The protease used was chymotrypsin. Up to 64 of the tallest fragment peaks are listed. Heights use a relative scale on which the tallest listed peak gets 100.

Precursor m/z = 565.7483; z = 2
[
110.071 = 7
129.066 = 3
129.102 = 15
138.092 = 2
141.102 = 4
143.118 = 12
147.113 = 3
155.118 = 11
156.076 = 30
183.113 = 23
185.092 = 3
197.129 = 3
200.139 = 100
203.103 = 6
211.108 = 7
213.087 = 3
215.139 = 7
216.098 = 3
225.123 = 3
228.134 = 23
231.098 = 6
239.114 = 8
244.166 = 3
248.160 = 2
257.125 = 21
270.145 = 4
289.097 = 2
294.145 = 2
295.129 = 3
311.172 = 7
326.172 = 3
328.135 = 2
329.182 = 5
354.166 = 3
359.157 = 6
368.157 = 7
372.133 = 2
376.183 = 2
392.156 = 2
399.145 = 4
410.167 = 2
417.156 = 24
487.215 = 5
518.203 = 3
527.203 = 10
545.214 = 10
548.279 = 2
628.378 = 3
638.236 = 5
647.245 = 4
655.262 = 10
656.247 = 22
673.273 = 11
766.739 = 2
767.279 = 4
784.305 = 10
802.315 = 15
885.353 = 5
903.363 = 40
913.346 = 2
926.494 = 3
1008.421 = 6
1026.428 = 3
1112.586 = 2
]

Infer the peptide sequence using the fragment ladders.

The precursor has m/z 565.7483 and charge 2+, which gives a neutral mass of 1129.482 Da.

The y-ion series, read from the C-terminus, with a start of 19.018 (water plus a proton):
y1 156.076: +137.058 = H
y2 257.125: +101.049 = T
y3 417.156: +160.031 = C(+57.02)
y4 545.214: +128.058 = Q
y5 673.273: +128.059 = Q
y6 802.315: +129.042 = E
y7 903.363: +101.048 = T
How far from the last y ion to MH+? 227.13 = a gap that fits A + R, or L/I + N, or Q + V (order open)

From the N-terminus, the b series, with one proton (1.007) as its origin:
b2 228.134: +227.127 = a gap that fits A + R, or L/I + N, or Q + V (order open)
b3 329.182: +101.048 = T

So far the sequence reads <227.127>TEQQC(cam)TH, with masses in place of the unread parts.

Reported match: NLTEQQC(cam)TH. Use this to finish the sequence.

227.127 Da is NL, whose residues add up to 227.127.
Whole peptide: calculated 1129.482 Da, measured 1129.482.

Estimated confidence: 0.99
What each peak is:
110.071 → immonium H
156.076 → y1
197.129 → internal-LT-18
200.139 → a2
203.103 → internal-TE-28
211.108 → b2-17
213.087 → internal-TE-18
215.139 → internal-LT
228.134 → b2
231.098 → internal-TE
239.114 → y2-18
257.125 → y2
289.097 → internal-QC(cam)
311.172 → b3-18
328.135 → y5-18^2+
329.182 → b3
359.157 → internal-TEQ
399.145 → y3-18
417.156 → y3
487.215 → internal-TEQQ
518.203 → internal-QQC(cam)T
527.203 → y4-18
545.214 → y4
655.262 → y5-18
656.247 → y5-17
673.273 → y5
784.305 → y6-18
802.315 → y6
885.353 → y7-18
903.363 → y7